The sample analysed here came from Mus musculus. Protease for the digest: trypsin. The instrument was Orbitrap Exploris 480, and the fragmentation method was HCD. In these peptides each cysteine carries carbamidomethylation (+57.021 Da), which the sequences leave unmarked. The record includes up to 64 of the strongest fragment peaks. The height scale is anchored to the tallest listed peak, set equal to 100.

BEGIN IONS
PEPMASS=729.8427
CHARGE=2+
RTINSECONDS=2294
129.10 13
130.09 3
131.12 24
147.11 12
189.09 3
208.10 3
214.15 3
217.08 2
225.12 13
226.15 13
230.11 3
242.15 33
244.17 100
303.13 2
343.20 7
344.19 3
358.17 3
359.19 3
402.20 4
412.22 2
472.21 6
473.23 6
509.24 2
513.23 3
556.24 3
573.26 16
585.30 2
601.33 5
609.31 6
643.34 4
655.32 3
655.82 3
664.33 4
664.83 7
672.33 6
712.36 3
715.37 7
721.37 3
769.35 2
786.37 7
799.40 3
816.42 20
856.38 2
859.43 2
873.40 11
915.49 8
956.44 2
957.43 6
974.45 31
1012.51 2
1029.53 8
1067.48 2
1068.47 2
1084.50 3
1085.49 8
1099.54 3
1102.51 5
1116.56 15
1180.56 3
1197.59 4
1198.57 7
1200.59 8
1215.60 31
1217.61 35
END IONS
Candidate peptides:
- SEGNSNSVVHAETK (60%)
- DIQVMCSFLSMK (10%)
- another sequence or form (30%)
Observed mass: 1457.671 Da
What each peak is under the best match:
147.11,y1
585.30,y5
217.08,b2
129.10,y1-18
130.09,y1-17
359.19,y3-18
856.38,b9-18
189.09,a2
Apparently also in the isolation window: IQTSNVTNKNDPK/2 at m/z 729.88, with b2 242.15, y2 244.17, b3 343.20, y4 473.23, y5 601.33, b6 643.34, y6 715.37, y7 816.42, y8 915.49, y9 1029.53, y10 1116.56, b11 1215.60, y11 1217.61